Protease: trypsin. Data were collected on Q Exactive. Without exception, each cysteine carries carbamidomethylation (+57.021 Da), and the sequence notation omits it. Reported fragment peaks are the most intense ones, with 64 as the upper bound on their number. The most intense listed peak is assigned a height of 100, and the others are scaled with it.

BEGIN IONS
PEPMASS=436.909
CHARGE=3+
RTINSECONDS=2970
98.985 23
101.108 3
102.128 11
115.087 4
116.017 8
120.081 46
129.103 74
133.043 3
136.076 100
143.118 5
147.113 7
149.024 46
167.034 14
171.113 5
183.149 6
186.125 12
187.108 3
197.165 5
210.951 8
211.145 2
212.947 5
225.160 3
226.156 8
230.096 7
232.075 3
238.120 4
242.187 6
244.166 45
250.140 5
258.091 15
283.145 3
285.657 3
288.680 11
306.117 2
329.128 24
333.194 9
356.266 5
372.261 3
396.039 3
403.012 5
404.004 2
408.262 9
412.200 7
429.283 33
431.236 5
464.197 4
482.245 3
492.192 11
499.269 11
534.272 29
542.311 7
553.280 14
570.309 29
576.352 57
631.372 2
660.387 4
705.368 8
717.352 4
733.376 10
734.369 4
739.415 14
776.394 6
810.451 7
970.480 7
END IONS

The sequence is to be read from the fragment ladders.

Taking the precursor at m/z 436.909 with its charge of 3+, we get a neutral mass of 1307.705 Da.

Reading the y ions from the C-terminus, with water plus a proton (19.018) as the start:
y1 147.113: +128.095 = K
y2 244.166: +97.053 = P
y3 372.261: +128.095 = K
y4 429.283: +57.022 = G
y5 576.352: +147.069 = F
y6 739.415: +163.063 = Y
y7 810.451: +71.036 = A
y8 970.480: +160.029 = C(+57.02)
From the final y ion to the full peptide (MH+): 338.23 = an open gap

Reading the b ions from the N-terminus, with a proton (1.007) as the start:
b2 242.187: +241.180 = a gap that could be K + L/I
b4 499.269: +257.082 = a gap that could be C(+57.02) + P, or E + Q
b5 570.309: +71.040 = A
b6 733.376: +163.067 = Y

Across the two ladders, b 242.187 to the complement of y 970.480: 97.05 = P

From these steps alone: [gap 241.180]PCAYFGKPK.

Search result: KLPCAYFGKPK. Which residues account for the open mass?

241.180: KL, 241.179 by calculation
Calculated mass 1307.706 Da; observed 1307.705 Da.

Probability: 99%
Annotation:
ion	m/z
a1	101.11
imm(F)	120.08
y1-H2O	129.10
imm(C(cam))	133.04
imm(Y)	136.08
y1	147.11
internal-LP-CO	183.15
internal-GK	186.13
internal-LP	211.15
b2-NH3	225.16
y2-H2O	226.16
internal-PC-CO	230.10
internal-CA	232.08
b2	242.19
y2	244.17
b4^2	250.14
internal-PC	258.09
b5^2	285.66
y5^2	288.68
internal-PCA	329.13
internal-FGK	333.19
y3	372.26
y4	429.28
parent-NH3^3	431.24
b4-NH3	482.25
internal-PCAY	492.19
b4	499.27
y9^2	534.27
a5	542.31
b5-NH3	553.28
b5	570.31
y5	576.35
b6	733.38
y6	739.42
y7	810.45
y8	970.48